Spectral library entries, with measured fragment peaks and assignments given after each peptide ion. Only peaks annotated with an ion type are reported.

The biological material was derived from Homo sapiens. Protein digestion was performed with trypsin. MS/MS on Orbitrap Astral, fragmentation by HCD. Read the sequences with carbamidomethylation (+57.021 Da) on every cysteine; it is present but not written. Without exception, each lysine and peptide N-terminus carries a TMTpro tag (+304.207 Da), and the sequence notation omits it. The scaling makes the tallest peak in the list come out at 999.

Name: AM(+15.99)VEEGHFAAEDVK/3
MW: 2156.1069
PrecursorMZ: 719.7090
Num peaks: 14
110.071 999 imm. H
120.081 177 imm. F
305.215 200 tag ion
451.320 656 y1
523.287 233 b2
537.762 241 b7^2
646.812 358 b9^2
665.413 160 y3
687.399 224 b4-CH4SO
794.461 319 y4
873.459 169 b6-CH4SO
880.442 168 b5
936.533 391 y6
937.476 201 b6
Estimated confidence: 99%

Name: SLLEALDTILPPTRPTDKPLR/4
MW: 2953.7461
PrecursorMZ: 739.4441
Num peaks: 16
392.243 254 b1
527.981 148 y11^3
565.841 222 y7^2
618.412 303 b3
675.394 396 y15^3
747.453 226 b4
791.468 999 y11^2
817.561 291 y4
848.013 179 y12^2
946.067 148 y14-H2O^2
955.075 184 y14^2
1004.084 118 y15-NH3^2
1012.590 203 y15^2
1069.133 144 y16^2
1225.718 251 y19^2
1282.253 246 y20^2
Estimated confidence: 99%